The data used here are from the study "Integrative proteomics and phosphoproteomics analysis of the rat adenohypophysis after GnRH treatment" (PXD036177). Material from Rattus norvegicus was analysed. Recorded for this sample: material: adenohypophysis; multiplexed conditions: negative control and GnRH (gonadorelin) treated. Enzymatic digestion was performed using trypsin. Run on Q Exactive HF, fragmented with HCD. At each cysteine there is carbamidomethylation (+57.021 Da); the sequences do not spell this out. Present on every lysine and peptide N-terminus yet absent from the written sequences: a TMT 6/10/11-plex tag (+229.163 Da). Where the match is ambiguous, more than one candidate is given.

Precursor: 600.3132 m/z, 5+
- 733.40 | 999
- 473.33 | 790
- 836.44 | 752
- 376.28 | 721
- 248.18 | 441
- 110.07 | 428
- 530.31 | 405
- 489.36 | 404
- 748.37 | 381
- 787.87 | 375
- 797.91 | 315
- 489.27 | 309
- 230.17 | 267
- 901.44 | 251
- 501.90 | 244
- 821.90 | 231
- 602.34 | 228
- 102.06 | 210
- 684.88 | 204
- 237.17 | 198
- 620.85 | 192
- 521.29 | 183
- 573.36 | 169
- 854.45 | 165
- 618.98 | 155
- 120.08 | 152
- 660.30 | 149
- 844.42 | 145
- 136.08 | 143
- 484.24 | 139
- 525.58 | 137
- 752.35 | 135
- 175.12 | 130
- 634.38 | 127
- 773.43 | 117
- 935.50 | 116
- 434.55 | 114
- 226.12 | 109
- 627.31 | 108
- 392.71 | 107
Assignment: RPYPHDEELEVLM[+15.9949]AAEAQAEPK, probability 0.90
Precursor error: -0.8 ppm | Share of listed intensity explained: 35% | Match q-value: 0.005 | Organism: Rattus norvegicus | Measured neutral mass: 2996.530 Da | Order not shown by the fragments: R1-E8, L9-E10, A14-E20
Marked peaks: 376.28 = y1 | 473.33 = y2 | 237.17 = y2^2 | 627.31 = b8^2 | 748.37 = b10^2 | 797.91 = b11^2 | 854.45 = b12^2 | 618.98 = b13^3 | 102.06 = imm E | 110.07 = imm H | 136.08 = imm Y | 230.17 = cleaved tag